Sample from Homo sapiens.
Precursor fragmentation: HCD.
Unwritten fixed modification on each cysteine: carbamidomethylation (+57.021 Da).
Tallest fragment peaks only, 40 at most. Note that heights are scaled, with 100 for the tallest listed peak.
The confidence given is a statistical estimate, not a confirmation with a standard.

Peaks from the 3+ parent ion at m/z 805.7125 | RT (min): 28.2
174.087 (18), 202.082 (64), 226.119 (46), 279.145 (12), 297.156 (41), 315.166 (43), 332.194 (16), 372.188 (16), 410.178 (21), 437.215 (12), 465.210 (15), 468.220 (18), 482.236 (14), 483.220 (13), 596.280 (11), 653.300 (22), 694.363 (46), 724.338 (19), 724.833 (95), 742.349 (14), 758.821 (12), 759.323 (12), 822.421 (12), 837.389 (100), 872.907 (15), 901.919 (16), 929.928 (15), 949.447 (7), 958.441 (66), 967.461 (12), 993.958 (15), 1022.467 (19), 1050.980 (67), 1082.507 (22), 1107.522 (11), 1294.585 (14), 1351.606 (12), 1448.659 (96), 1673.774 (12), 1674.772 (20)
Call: NSLGGAGGGAPQPGPDMEQPQHGGAK
Probability correct: 99%
Modified residues: none | Molecular formula: C99H155N33O36S | Explained intensity: 89% | From protein: AT-rich interactive domain-containing protein 1B (ARID1B, Q8NFD5) | Residues: 221-246 | Precursor neutral mass: 2414.116 Da
What each peak is: 837.389 -> y16 2+, 1448.659 -> y14, 724.833 -> y14 2+, 1050.980 -> y23 2+, 958.441 -> y20 2+, 202.082 -> b2, 226.119 -> int. PQ, 694.363 -> y7, 315.166 -> b3, 297.156 -> b3-H2O, 1082.507 -> y10, 653.300 -> b9-H2O, 1674.772 -> y16 isotope, 1022.467 -> y22 2+, 724.338 -> b10-H2O, 174.087 -> a2, 332.194 -> y4, 372.188 -> b4, 929.928 -> y19 2+, 993.958 -> y21 2+, 872.907 -> y17 2+, 742.349 -> b10, 1294.585 -> y12, 482.236 -> b6-H2O, 483.220 -> b6-NH3, 1351.606 -> y13, 967.461 -> b12, 1673.774 -> y16, 822.421 -> y8, 1107.522 -> y24 2+, 596.280 -> b8-H2O, 949.447 -> b12-H2O